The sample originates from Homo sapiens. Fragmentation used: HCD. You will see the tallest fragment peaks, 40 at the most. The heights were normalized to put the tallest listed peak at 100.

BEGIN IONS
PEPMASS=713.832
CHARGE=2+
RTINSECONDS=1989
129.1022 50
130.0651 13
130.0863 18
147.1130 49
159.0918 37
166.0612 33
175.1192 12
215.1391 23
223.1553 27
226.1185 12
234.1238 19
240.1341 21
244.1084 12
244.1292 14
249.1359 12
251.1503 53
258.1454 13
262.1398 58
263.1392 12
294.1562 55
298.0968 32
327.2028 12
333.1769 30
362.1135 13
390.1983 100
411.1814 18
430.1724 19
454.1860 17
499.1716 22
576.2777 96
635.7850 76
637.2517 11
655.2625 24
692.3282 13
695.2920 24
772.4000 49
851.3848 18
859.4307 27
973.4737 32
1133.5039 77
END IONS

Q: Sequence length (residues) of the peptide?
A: 12 amino acid residues.

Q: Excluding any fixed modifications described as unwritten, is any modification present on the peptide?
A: Yes, as follows: carbamylation on the N-terminus and carbamidomethylation on C3.

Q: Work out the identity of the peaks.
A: 147.1130 is y_1 +K, 262.1398 is y_2 +D, 333.1769 is y_3 +A, 390.1983 is y_4 +G, 576.2777 is y_5 +W, 772.4000 is y_7 +PV, 859.4307 is y_8 +S, 973.4737 is y_9 +N, 1133.5039 is y_10 +C(cam), 635.7850 is y_11++ +H, 294.1562 is b_2 +(carb)-IH, 454.1860 is b_3 +C(cam), 655.2625 is b_5 +NS, 851.3848 is b_7 +PV, 130.0863 is y_1-NH3, 244.1292 is y_2-H2O, 637.2517 is b_5-H2O, 129.1022 is a_1, 244.1084 is int. WG, 298.0968 is int. HC(cam), 362.1135 is int. C(cam)NS, 430.1724 is int. WGAD, 499.1716 is int. HC(cam)NS, 159.0918 is Imm-W

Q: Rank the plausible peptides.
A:
1. (carb)-IHC(cam)NSPVWGADK, high, 99%

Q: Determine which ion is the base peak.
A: For m/z 390.1983, the assignment is y_4: the last 4 residues (GADK), charge 1+.

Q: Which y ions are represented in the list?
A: y1, y2, y3, y4, y5, y7, y8, y9, y10 and y11.

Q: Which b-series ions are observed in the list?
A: b2, b3, b5 and b7.

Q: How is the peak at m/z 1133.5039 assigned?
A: It is y_10 at m/z 1133.5039: the last 10 residues (CNSPVWGADK), charge 1+.